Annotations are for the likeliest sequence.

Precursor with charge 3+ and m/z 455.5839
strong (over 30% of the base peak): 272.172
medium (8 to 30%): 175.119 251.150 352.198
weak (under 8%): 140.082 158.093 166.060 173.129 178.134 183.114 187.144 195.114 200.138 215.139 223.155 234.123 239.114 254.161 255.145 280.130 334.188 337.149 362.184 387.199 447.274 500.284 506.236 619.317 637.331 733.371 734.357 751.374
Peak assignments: 272.172 y2; 175.119 y1; 251.150 b2; 352.198 b3; 255.145 y2-NH3; 751.374 b7; 637.331 b6; 254.161 y2-H2O; 334.188 b3-H2O; 239.114 int. HT; 733.371 b7-H2O; 500.284 y4; 187.144 int. TL-CO; 223.155 a2; 215.139 int. TL; 447.274 b4-H2O; 619.317 b6-H2O; 158.093 y1-NH3; 387.199 y3
Peptide: LHTLGDNLLDPR selected as M+1 (high)
Mods: none; Molecular formula: C59H98N18O19; Calculated mass: 1362.7256 Da

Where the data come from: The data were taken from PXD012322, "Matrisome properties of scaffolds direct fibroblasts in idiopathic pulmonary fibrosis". Source organism: Homo sapiens. Experimental condition: clinical group: healthy. The peptides come from proteins digested with trypsin. The mass spectrometer used was Q Exactive, with HCD as the fragmentation method.